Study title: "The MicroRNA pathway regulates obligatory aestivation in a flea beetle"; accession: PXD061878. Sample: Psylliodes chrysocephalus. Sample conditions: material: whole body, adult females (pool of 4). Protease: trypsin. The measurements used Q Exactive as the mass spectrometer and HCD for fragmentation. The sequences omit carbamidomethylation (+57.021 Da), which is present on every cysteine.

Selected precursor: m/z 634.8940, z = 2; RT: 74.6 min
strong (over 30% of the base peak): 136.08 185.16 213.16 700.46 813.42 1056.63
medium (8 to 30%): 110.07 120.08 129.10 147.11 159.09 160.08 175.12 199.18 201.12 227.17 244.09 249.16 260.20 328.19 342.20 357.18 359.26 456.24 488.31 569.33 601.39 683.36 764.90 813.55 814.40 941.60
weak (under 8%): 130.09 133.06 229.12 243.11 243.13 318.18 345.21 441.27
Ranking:
  VLN(+0.98)QIVLEVLK	confident
PTMs: deamidation on N3
Molecular formula: C59H105N13O17
Calculated mass: 1267.7751 Da
Precursor mass error: -1.3 ppm
Intensity explained: 66%
Backbone bonds with an ion: 9 of 10
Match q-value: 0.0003
From protein: Uncharacterized protein (PSYICH_LOCUS1829, A0A9P0CFR6)
Position in protein: 128-138
Taxon: Psylliodes chrysocephalus
Neutral mass: 1267.773 Da
Residues the ladder does not order: V1-L2
Interpreted peaks:
y1-H2O	129.10
y1-NH3	130.09
y1	147.11
a2	185.16
int(LN(+0.98)-CO)	201.12
b2	213.16
int(LN(+0.98))	229.12
int(LE)	243.13
int(N(+0.98)Q)	244.09
y2	260.20
b3	328.19
int(VLE)	342.20
int(LN(+0.98)Q)	357.18
y3	359.26
int(VLEV)	441.27
b4	456.24
y4	488.31
b5	569.33
y5	601.39
y6	700.46
y7	813.55
y8	941.60
y9	1056.63